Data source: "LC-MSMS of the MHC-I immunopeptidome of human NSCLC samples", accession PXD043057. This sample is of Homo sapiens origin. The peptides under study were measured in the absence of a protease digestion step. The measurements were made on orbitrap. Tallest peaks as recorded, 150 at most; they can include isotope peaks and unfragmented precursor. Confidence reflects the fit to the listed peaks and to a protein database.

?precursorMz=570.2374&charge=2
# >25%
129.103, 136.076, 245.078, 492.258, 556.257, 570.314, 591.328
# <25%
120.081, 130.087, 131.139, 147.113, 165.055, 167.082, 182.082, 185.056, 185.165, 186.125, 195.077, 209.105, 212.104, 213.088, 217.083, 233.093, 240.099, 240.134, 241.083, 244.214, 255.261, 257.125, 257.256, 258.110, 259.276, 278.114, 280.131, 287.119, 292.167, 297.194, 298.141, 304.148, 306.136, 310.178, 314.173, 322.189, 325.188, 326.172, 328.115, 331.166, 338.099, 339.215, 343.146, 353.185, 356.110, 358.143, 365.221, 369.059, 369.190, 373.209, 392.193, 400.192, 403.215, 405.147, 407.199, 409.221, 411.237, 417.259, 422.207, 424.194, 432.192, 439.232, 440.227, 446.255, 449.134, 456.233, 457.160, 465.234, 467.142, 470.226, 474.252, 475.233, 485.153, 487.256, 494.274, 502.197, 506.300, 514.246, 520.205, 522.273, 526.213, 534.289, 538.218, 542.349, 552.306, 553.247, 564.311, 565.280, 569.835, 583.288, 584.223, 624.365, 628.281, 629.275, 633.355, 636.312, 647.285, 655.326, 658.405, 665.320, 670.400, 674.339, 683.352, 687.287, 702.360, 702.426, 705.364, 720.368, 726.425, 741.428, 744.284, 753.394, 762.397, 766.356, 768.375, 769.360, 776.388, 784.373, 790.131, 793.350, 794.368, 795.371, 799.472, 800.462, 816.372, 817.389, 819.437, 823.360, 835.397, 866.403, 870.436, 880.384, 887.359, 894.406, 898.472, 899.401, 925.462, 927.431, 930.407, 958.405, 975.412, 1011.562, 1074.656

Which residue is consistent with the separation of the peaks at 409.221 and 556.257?
Here the gap is 147.036, a match for methionine (M) with oxidation with its residue mass of 147.035.

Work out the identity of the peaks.
* 136.08 = immonium Y
* 182.08 = y1
* 213.09 = a2
* 241.08 = b2
* 328.12 = a3
* 338.10 = b3-H2O
* 356.11 = b3
* 392.19 = y3-NH3
* 403.22 = internal-VM[+15.9949]R
* 409.22 = y3
* 457.16 = a4
* 467.14 = b4-H2O
* 474.25 = internal-VM[+15.9949]RA
* 485.15 = b4
* 492.26 = y4-CH4SO
* 556.26 = y4
* 584.22 = b5
* 591.33 = y5-CH4SO
* 655.33 = y5
* 720.37 = y6-CH4SO
* 766.36 = y6-H2O
* 784.37 = y6
* 823.36 = b7-CH4SO
* 835.40 = y7-CH4SO
* 887.36 = b7
* 899.40 = y7
* 930.41 = a8
* 958.41 = b8

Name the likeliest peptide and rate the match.
[-17.0265]-QEDEVM[+15.9949]RAY [0.99]

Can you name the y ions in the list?
y1, y3, y4, y5, y6 and y7.

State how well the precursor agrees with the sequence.
The computed m/z is 570.2373; the error is therefore +0.1 ppm.